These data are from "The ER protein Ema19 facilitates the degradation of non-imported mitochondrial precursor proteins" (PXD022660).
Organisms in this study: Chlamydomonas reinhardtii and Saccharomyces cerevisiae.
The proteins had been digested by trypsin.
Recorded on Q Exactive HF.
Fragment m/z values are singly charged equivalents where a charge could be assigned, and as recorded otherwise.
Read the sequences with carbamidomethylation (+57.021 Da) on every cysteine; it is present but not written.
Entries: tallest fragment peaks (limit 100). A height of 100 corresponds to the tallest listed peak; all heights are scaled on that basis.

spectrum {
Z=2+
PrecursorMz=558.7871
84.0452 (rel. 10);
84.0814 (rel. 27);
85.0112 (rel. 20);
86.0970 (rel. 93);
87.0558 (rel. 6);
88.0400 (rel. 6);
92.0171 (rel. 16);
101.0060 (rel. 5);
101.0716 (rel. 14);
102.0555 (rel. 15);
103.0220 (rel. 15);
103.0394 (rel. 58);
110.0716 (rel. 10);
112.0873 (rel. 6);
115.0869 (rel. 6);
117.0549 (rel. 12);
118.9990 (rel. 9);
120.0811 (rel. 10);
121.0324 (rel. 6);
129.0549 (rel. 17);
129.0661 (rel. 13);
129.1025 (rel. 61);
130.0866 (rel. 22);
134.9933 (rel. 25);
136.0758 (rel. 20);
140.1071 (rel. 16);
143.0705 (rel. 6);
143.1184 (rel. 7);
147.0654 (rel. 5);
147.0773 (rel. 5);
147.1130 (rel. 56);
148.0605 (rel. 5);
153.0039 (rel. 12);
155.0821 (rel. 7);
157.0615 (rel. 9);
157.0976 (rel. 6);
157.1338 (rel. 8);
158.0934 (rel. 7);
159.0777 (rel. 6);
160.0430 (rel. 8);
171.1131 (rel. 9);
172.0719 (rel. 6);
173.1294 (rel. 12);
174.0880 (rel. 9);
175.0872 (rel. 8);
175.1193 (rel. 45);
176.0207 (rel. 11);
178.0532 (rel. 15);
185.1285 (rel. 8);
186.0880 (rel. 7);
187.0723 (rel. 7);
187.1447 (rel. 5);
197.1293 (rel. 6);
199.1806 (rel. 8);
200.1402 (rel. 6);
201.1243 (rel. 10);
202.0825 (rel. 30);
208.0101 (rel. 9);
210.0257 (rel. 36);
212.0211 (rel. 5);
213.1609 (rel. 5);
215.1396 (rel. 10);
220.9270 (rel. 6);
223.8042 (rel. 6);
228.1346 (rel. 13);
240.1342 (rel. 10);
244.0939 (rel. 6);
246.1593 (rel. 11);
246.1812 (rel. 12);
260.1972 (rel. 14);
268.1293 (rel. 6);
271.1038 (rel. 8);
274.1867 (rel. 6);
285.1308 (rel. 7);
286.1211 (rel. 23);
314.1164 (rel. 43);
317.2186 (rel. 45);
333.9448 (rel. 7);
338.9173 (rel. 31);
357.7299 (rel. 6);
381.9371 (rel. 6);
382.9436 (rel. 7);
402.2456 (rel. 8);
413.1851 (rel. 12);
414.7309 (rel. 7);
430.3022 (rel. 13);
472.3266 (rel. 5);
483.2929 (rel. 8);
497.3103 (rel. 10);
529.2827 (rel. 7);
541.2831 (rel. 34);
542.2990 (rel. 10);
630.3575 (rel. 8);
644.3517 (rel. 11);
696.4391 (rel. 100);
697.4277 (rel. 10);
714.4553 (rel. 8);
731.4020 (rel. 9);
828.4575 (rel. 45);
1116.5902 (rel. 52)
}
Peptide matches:
1. NSSPTLDNLR, 0.99
Formula: C45H77N15O18
Theoretical neutral mass: 1115.5571 Da
Intensity explained: 18%
Neutral mass: 1115.560 Da
Stretches of unproven order: N1-S2, L6-D7, N8-L9
Fragment ions:
ion	m/z
y(1)	175.1193
y(3)	402.2456
y(5)	630.3575
y(6)	731.4020
y(7)	828.4575
y(7)²⁺	414.7309
b(2)	202.0825
y(1)-NH3	158.0934
b(3)-H2O	271.1038
a(1)	87.0558
a(2)	174.0880
L/I immonium	86.0970
D immonium	88.0400
R-NH3 immonium	112.0873